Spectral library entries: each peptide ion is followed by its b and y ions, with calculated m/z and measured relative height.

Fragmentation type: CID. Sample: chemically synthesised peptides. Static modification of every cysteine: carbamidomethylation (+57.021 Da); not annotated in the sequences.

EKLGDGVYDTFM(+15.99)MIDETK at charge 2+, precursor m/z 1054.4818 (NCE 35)
[
1) 371.229|91 b3
2) 377.203|151 y3
3) 489.232|30 b9(2+)
4) 492.230|212 y4
5) 543.277|303 b5
6) 566.257|30 y9(2+)
7) 600.299|30 b6
8) 605.314|182 y5
9) 613.290|61 b11(2+)
10) 699.367|91 b7
11) 705.302|30 y11(2+)
12) 736.355|61 y6
13) 752.328|212 b13(2+)
14) 783.347|121 y13(2+)
15) 808.870|121 b14(2+)
16) 840.860|61 y14(2+)
17) 862.430|273 b8
18) 866.384|151 b15(2+)
19) 883.390|333 y7
20) 925.913|273 y16(2+)
21) 930.905|61 b16(2+)
22) 977.457|485 b9
23) 981.429|303 b17(2+)
24) 989.960|273 y17(2+)
25) 1030.458|333 y8
26) 1078.505|61 b10
27) 1131.506|818 y9
28) 1225.573|151 b11
29) 1246.533|515 y10
30) 1409.596|939 y11
31) 1503.649|91 b13
32) 1508.665|121 y12
33) 1565.686|1000 y13
34) 1616.734|61 b14
35) 1680.713|91 y14
36) 1731.760|151 b15
37) 1737.735|182 y15
38) 1850.819|61 y16
39) 1860.803|91 b16
40) 1961.851|30 b17
]